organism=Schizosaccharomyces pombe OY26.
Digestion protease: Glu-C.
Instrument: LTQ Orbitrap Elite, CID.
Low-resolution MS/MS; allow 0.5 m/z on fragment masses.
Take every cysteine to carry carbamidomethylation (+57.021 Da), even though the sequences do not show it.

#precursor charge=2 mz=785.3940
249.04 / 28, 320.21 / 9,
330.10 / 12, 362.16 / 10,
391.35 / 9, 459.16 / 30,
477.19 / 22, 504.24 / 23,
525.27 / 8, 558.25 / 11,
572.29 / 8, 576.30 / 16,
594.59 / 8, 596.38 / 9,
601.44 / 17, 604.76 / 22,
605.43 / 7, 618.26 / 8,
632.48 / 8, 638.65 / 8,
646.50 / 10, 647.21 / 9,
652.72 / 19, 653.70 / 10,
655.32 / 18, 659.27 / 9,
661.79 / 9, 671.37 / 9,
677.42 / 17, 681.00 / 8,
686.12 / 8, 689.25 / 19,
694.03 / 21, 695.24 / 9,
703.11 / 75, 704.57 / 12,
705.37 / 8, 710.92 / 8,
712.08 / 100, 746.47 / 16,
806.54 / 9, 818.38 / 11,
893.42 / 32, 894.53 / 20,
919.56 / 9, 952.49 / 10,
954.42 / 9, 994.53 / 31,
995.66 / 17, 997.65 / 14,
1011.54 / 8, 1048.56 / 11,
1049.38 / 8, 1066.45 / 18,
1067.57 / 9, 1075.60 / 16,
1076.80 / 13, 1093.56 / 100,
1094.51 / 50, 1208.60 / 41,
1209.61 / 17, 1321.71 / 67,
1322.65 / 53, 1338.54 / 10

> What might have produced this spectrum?
GFDALNKFTVDLTE (99%)

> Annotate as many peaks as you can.
| m/z | ion |
|---|---|
| 249.04 | y2 |
| 362.16 | y3 |
| 477.19 | y4 |
| 576.30 | y5 |
| 677.42 | y6 |
| 952.49 | y8 |
| 1066.45 | y9 |
| 320.21 | b3 |
| 504.24 | b5 |
| 618.26 | b6 |
| 746.47 | b7 |
| 893.42 | b8 |
| 994.53 | b9 |
| 1093.56 | b10 |
| 1208.60 | b11 |
| 604.76 | b11++ |
| 1321.71 | b12 |
| 712.08 | b13++ |
| 459.16 | y4-H2O |
| 558.25 | y5-H2O |
| 659.27 | y6-H2O |
| 1048.56 | y9-H2O |
| 1075.60 | b10-H2O |
| 894.53 | b8 isotope |
| 995.66 | b9 isotope |
| 1049.38 | y9-H2O isotope |
| 1067.57 | y9 isotope |
| 1094.51 | b10 isotope |
| 1209.61 | b11 isotope |
| 1322.65 | b12 isotope |

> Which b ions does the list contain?
b3, b5, b6, b7, b8, b9, b10, b11, b12 and b13.